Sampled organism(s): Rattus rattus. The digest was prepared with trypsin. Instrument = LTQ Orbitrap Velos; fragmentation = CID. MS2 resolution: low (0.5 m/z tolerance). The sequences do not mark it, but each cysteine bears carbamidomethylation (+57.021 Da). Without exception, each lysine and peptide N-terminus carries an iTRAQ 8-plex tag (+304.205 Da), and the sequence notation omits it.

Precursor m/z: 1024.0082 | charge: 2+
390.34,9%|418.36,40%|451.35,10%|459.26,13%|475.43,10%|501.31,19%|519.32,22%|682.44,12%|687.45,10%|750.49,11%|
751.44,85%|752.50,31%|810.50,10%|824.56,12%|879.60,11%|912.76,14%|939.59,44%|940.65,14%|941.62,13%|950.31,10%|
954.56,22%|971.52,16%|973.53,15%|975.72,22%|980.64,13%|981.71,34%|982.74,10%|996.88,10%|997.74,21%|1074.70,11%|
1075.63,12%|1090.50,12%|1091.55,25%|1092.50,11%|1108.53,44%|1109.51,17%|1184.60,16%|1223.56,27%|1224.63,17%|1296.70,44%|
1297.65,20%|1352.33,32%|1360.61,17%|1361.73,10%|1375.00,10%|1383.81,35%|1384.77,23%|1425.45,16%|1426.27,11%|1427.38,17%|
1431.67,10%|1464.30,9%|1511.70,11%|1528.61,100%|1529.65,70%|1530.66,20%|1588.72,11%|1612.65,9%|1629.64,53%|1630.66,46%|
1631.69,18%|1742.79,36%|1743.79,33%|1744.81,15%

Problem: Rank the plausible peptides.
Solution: ITPAHDQNDYEVGQR, 0.99

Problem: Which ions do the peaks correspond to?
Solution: 390.34 = a1; 418.36 = b1; 459.26 = y4; 501.31 = b2-H2O; 519.32 = b2; 687.45 = b4; 751.44 = y6; 752.50 = y6 isotope; 824.56 = b5; 939.59 = b6; 940.65 = b6 isotope; 1090.50 = y9-H2O; 1091.55 = y9-NH3; 1092.50 = y9-NH3 isotope; 1108.53 = y9; 1109.51 = y9 isotope; 1223.56 = y10; 1224.63 = y10 isotope; 1296.70 = b9; 1297.65 = b9 isotope; 1360.61 = y11; 1361.73 = y11 isotope; 1431.67 = y12; 1511.70 = y13-NH3; 1528.61 = y13; 1529.65 = y13 isotope; 1588.72 = b11; 1629.64 = y14; 1630.66 = y14 isotope

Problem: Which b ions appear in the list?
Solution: b1, b2, b4, b5, b6, b9 and b11.

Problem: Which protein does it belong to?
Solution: Valine--tRNA ligase (Vars1, Q04462, Rattus norvegicus), residues 592 to 606; it is shared, with other genes numbering 1.

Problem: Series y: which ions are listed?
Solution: y4, y6, y9, y10, y11, y12, y13 and y14.